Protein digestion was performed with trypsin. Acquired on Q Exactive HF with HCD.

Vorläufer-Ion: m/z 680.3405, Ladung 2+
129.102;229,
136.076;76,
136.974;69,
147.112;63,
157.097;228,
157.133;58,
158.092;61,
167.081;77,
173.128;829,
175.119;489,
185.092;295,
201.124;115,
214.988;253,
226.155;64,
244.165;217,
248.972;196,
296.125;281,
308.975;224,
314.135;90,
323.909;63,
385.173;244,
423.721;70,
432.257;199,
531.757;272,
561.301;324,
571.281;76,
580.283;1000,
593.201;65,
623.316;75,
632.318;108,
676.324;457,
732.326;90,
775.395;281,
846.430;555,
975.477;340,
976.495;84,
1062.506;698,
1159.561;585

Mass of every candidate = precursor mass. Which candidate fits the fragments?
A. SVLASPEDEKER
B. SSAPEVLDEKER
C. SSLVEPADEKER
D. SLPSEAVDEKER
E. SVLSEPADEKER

(D)
b and y ions matched to peaks: 4 for A, 5 for B, 4 for C, 13 for D and 4 for E.

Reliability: near certain, 99%
Annotation:
* 157.097 = internal-PS-28
* 158.092 = y1-17
* 167.081 = internal-PS-18
* 173.128 = a2
* 175.119 = y1
* 185.092 = internal-PS
* 201.124 = b2
* 296.125 = internal-PSE-18
* 314.135 = internal-PSE
* 385.173 = internal-PSEA
* 423.721 = y7^2+
* 432.257 = y3
* 531.757 = y9^2+
* 561.301 = y4
* 571.281 = y10-18^2+
* 580.283 = y10^2+
* 676.324 = y5
* 775.395 = y6
* 846.430 = y7
* 975.477 = y8
* 1062.506 = y9
* 1159.561 = y10